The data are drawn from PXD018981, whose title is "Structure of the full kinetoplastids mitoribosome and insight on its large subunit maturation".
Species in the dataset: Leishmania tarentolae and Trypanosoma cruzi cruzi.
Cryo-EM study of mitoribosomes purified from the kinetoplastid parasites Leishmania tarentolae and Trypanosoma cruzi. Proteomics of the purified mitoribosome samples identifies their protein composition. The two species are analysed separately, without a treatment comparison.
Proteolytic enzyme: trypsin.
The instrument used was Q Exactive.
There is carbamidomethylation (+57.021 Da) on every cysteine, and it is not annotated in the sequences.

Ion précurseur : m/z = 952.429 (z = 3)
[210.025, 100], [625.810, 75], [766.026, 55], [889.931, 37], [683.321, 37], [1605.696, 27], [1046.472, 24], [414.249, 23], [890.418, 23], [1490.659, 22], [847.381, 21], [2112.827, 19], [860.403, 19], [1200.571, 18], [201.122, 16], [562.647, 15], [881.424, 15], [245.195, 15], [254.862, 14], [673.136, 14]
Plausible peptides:
- SLDEN[+0.9840]GFPTDARADDYARWMEAPAR (possible, 40%)
- something else (possible, 60%)
Marked peaks: b2 201.122, y4 414.249, y10++ 625.810, y11++ 683.321, y22+++ 847.381, y7 860.403, y15-NH3++ 881.424, y15++ 889.931, y18++ 1046.472, b14 1490.659, b15 1605.696